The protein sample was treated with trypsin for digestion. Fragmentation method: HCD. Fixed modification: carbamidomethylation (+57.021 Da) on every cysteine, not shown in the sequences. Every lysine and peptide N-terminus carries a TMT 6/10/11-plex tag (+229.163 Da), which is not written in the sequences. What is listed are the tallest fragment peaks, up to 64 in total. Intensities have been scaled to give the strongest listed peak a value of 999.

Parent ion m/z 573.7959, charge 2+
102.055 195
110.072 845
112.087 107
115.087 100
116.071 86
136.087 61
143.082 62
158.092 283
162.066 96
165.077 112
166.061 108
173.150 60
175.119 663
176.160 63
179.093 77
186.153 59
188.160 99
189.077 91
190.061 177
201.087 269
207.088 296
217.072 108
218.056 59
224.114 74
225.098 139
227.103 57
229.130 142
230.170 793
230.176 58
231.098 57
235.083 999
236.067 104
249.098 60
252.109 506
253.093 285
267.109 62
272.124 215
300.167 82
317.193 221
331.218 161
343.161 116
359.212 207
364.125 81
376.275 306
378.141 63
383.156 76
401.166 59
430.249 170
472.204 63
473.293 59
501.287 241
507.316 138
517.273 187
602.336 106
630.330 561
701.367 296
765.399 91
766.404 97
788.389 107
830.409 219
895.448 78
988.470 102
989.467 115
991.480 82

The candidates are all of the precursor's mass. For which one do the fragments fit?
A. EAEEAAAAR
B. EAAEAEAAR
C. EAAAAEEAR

The answer is B.

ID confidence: 0.90
Ion assignments:
230.170: cleaved tag
175.119: y1+
630.330: b4+
701.367: b5+
158.092: y1-NH3+
501.287: b3+
317.193: y3+
830.409: b6+
272.124: int. AAE
359.212: b1+
102.055: immonium E
517.273: y5+
430.249: b2+
331.218: a1+
229.130: y2-NH3+
343.161: int. AAEA
112.087: immonium R-NH3
788.389: y8+
602.336: a4+
300.167: y3-NH3+
473.293: a3+
401.166: int. AEAE